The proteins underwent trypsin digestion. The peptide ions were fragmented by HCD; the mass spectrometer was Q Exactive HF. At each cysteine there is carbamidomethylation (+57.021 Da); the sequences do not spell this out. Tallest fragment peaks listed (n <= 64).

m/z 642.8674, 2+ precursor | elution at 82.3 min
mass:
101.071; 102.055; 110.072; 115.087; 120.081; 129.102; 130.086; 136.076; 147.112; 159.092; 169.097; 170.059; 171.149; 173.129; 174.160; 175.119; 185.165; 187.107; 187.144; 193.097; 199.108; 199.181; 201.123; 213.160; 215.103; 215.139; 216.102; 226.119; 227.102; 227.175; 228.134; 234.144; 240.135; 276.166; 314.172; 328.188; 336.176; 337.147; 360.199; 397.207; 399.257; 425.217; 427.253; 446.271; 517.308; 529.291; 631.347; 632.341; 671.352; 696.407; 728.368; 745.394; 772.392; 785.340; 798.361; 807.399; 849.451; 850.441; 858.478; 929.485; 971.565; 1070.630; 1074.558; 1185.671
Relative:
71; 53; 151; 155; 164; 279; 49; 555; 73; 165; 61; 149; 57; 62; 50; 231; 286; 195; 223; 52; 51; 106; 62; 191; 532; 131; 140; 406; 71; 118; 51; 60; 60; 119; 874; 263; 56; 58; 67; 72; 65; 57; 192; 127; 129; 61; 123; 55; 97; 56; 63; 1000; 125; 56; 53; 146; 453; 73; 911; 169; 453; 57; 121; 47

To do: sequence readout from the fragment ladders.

Converting the precursor at m/z 642.8674 (2+) to neutral mass gives 1283.720 Da.

y ladder, read from the C-terminal end, beginning with water plus a proton (19.018):
y1 175.119: +156.101 = R
y2 276.166: +101.047 = T
y4 446.271: +170.105 = perhaps A + V, or G + L/I (order unknown)
y5 517.308: +71.037 = A
y6 631.347: +114.039 = N
y7 745.394: +114.047 = N
y8 858.478: +113.084 = L/I
y9 971.565: +113.087 = L/I
y10 1070.630: +99.065 = V
y11 1185.671: +115.041 = D
Step from the last y ion to MH+: 99.06 = V

Stepping through the b ions from the N-terminus, beginning from a proton (1.007):
b2 215.103: +214.096 = perhaps D + V (order unknown)
b3 314.172: +99.069 = V
b4 427.253: +113.081 = L/I

These singly charged ions give only part of the sequence: VDVLLNNA[170.105]TR. Mass does not tell L from I, so L stands for either.

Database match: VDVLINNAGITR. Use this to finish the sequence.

GI weighs 170.106, for the gap of 170.105.
Whole peptide: calculated 1283.720 Da, measured 1283.720.

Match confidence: near certain
Peak identities:
m/z 175.119: y1
m/z 185.165: int(VL-CO)
m/z 187.107: a2
m/z 187.144: int(IT-CO)
m/z 199.181: int(LI-CO)
m/z 213.160: int(VL)
m/z 215.103: b2
m/z 215.139: int(IT)
m/z 227.175: int(LI)
m/z 228.134: int(IN)
m/z 276.166: y2
m/z 314.172: b3
m/z 328.188: int(DVL)
m/z 399.257: a4
m/z 427.253: b4
m/z 446.271: y4
m/z 517.308: y5
m/z 631.347: y6
m/z 728.368: y7-NH3
m/z 745.394: y7
m/z 858.478: y8
m/z 971.565: y9
m/z 1070.630: y10
m/z 1185.671: y11